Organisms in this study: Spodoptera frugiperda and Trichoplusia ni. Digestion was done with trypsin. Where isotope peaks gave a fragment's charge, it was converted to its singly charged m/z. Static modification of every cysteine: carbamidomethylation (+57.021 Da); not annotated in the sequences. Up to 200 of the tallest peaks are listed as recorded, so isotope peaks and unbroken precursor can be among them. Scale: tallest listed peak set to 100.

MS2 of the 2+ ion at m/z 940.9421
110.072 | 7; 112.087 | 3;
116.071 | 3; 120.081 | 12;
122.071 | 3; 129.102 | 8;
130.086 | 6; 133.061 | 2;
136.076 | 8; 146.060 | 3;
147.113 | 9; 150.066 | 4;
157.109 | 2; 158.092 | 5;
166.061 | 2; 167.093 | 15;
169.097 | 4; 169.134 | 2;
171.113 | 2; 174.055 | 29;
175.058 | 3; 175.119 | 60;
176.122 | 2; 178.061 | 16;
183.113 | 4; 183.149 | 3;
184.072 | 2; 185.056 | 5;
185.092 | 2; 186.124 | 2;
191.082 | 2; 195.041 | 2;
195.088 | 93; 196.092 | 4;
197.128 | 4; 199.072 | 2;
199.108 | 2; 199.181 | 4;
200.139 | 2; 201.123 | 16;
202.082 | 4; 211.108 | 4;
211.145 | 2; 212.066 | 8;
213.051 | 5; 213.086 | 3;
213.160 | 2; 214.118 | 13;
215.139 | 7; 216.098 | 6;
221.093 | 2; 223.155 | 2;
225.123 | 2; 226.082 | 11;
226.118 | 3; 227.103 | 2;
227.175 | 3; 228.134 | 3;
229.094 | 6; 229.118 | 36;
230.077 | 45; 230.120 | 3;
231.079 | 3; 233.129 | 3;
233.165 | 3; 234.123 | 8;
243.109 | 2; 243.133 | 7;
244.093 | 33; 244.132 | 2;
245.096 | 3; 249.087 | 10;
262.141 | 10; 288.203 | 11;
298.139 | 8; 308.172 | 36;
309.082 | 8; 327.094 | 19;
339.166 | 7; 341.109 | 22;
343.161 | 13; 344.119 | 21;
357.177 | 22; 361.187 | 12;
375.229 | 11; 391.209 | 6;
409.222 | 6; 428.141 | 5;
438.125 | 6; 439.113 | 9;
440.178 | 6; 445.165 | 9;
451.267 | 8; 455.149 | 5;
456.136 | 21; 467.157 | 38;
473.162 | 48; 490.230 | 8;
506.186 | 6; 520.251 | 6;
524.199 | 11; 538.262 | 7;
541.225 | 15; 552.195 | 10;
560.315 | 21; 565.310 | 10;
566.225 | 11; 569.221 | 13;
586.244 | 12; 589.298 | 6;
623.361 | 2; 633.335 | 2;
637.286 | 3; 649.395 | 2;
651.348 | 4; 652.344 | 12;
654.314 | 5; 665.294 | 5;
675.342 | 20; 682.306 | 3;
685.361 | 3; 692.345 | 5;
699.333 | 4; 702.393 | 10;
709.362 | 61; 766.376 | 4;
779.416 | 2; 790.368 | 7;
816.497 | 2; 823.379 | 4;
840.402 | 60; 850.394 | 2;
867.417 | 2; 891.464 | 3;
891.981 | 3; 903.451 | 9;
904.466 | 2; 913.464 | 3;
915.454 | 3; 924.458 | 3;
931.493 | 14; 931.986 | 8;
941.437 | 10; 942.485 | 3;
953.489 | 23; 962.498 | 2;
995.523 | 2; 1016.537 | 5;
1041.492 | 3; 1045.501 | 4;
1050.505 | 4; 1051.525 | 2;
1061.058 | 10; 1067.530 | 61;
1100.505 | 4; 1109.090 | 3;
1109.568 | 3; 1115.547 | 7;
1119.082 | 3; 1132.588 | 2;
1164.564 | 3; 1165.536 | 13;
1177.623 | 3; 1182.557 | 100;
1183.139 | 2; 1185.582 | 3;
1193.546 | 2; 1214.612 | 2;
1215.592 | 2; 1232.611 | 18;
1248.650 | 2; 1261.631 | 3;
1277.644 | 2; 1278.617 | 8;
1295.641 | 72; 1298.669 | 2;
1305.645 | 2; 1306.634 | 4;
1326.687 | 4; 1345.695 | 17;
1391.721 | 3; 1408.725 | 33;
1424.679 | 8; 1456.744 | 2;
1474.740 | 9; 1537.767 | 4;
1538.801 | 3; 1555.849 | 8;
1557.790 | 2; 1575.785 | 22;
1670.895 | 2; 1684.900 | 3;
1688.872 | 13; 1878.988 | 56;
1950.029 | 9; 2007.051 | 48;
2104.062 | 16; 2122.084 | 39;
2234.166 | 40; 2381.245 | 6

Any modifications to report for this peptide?
Negative.

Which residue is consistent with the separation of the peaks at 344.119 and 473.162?
For a gap of 129.043, the match is glutamate (E), with residue mass 129.043.

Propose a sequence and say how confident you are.
DNNELIDNLMGSNYIR, probability 99%

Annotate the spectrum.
{"112.087": "R-NH3 immonium", "136.076": "Y immonium", "157.109": "y(1)-H2O", "158.092": "y(1)-NH3", "175.119": "y(1)", "176.122": "y(1) iso1", "199.181": "int. LI-CO", "200.139": "int. NL-CO", "201.123": "int. ID-CO", "202.082": "a(2)", "212.066": "b(2)-H2O", "213.051": "b(2)-NH3", "215.139": "int. EL-CO", "216.098": "int. NE-CO", "225.123": "int. EL-H2O", "226.082": "int. NE-H2O", "227.175": "int. LI", "228.134": "int. NL", "229.094": "int. NN", "229.118": "int. ID", "230.077": "b(2)", "230.120": "int. ID iso1", "231.079": "b(2) iso1", "243.133": "int. EL", "244.093": "int. NE", "245.096": "int. NE iso1", "288.203": "y(2)", "327.094": "b(3)-NH3", "339.166": "int. NEL-H2O", "343.161": "int. IDN", "344.119": "b(3)", "357.177": "int. NEL", "445.165": "a(4)", "451.267": "y(3)", "455.149": "b(4)-H2O", "456.136": "b(4)-NH3", "473.162": "b(4)", "565.310": "y(4)", "569.221": "b(5)-NH3", "586.244": "b(5)", "652.344": "y(5)", "682.306": "b(6)-NH3", "699.333": "b(6)", "709.362": "y(6)", "823.379": "y(7)-NH3", "840.402": "y(7)", "953.489": "y(8)", "1041.492": "b(9)", "1050.505": "y(9)-NH3", "1067.530": "y(9)", "1165.536": "y(10)-NH3", "1182.557": "y(10)", "1278.617": "y(11)-NH3", "1295.641": "y(11)", "1408.725": "y(12)", "1537.767": "y(13)"}

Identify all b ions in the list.
b2, b3, b4, b5, b6 and b9.

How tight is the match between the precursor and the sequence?
Calculated m/z 940.9440 implies an error of -2.0 ppm.